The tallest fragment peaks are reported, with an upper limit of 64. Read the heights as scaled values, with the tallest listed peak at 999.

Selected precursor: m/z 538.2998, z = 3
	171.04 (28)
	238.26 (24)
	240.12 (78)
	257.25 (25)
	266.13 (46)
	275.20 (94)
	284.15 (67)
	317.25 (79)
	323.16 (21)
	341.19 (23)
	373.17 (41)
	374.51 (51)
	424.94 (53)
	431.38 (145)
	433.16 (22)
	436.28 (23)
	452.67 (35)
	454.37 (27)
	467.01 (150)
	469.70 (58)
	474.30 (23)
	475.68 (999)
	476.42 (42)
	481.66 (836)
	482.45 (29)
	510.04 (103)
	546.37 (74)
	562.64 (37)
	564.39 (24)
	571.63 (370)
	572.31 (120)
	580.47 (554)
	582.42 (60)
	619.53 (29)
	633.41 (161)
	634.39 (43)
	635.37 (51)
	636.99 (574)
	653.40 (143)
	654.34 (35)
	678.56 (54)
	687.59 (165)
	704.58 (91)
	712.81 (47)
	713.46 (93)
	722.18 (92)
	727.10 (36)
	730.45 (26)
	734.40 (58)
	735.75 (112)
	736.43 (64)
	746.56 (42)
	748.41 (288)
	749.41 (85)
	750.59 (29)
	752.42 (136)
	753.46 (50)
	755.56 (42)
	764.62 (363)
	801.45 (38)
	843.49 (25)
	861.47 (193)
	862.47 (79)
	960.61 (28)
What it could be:
- GLS[-18.0106]TLQAVLDSAAEKK: low
- GLST[-18.0106]LQAVLDSAAEKK: very low
Same sequence; the site is what is uncertain.
Fragment ions (best match): 171.04 = b_2+; 240.12 = b_3+; 257.25 = y_2-H2O+; 275.20 = y_2+; 323.16 = b_4-H2O+; 341.19 = b_4+; 431.38 = y_8++; 436.28 = b_5-H2O+; 454.37 = b_5+; 481.66 = y_14+++ or b_10-H2O++; 546.37 = y_5+; 564.39 = b_6-H2O+; 580.47 = y_11++; 582.42 = b_6+; 633.41 = y_6+; 634.39 = y_6+ isotope; 635.37 = b_7-H2O+; 636.99 = y_12++; 653.40 = b_7+; 654.34 = b_7+ isotope; 687.59 = y_13++; 722.18 = y_14++; 730.45 = y_7-H2O+; 748.41 = y_7+; 749.41 = y_7+ isotope; 752.42 = b_8+; 753.46 = b_8+ isotope; 843.49 = y_8-H2O+; 861.47 = y_8+; 862.47 = y_8+ isotope; 960.61 = y_9+

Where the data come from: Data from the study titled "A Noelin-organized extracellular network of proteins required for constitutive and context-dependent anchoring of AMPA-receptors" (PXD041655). The study's record names Mus musculus and Rattus norvegicus. Proteins were cut into peptides with trypsin. The experiment used CID for fragmentation. The fragment scans are low resolution (about ±0.5 m/z).